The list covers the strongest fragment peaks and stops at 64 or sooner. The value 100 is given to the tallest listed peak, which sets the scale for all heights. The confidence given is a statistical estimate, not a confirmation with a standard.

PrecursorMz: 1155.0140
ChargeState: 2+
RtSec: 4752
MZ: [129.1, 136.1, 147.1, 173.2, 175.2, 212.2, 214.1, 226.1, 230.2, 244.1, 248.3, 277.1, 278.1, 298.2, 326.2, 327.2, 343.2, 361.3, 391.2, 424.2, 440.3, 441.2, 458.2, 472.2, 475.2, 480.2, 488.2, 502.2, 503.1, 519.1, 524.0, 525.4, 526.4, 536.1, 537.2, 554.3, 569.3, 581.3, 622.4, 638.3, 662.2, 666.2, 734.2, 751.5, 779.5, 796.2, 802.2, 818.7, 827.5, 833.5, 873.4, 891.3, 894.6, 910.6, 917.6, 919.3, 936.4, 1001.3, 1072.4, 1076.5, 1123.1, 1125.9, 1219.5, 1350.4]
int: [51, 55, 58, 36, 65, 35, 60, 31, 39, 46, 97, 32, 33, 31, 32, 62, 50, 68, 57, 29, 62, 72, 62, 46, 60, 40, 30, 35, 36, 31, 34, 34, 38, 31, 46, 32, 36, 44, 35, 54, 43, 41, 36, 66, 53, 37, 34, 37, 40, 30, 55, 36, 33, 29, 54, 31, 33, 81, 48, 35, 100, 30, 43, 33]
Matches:
1) NPNDIELYMFAQANSEHC[Carbamidomethyl]R: fairly confident, 90%
Modifications: carbamidomethylation on C18
Molecular formula: C97H145N29O33S2
Theoretical neutral mass: 2308.0001 Da
Mass error: +5.8 ppm
Explained intensity: 23%
Cleavages seen: 10 of 18
Residues whose order the peaks leave open: N1-P2, E6-M9, A13-E16, H17-C18
Peak labels: 1001.3 (y8), 441.2 (b4), 175.2 (y1), 136.1 (imm Y), 873.4 (y7), 1072.4 (y9), 472.2 (y3), 537.2 (b5-NH3 or y9 2+), 1219.5 (y10), 212.2 (b2), 554.3 (b5), 326.2 (b3), 298.2 (a3), 424.2 (b4-NH3)

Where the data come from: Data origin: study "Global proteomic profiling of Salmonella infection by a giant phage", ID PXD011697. Material from Salmonella phage SPN3US was analysed. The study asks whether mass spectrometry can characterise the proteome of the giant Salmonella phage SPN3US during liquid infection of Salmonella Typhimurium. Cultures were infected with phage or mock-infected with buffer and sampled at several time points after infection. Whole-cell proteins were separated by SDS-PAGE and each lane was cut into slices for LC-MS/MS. Recorded for this sample: material: cells; medium: M9CA medium with glucose. Proteins were proteolysed with trypsin. Acquired on Orbitrap Fusion Lumos. Low-resolution MS/MS; allow 0.5 m/z on fragment masses.